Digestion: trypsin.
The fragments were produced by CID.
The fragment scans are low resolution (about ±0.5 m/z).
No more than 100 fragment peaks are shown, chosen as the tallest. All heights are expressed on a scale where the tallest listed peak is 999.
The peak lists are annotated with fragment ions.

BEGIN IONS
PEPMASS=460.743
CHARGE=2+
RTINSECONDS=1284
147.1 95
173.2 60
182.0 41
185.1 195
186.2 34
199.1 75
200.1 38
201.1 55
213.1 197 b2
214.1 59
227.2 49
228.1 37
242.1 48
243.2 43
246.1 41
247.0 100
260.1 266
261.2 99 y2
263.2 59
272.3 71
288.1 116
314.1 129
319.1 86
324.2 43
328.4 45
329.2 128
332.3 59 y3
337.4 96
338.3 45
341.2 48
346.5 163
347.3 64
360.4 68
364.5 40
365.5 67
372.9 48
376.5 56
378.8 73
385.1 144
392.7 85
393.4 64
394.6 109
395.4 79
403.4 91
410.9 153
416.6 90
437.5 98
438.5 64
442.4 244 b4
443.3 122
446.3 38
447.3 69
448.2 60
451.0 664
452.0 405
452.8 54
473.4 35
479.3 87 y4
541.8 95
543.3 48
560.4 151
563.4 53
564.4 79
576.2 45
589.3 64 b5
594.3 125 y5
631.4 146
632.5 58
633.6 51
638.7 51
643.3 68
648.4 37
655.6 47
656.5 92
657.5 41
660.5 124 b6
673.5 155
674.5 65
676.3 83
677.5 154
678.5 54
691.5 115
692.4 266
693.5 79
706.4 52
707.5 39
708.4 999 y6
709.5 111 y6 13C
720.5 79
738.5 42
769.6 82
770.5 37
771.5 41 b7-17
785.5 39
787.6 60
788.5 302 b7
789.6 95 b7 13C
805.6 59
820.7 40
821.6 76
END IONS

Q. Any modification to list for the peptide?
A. No reportable modification.

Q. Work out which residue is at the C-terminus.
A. That is asparagine (N).

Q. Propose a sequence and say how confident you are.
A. VLNDFAKN (prob. 99%)

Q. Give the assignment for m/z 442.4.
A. m/z: 442.4 | Ion: b4 | Description: the first 4 residues (VLND), charge 1+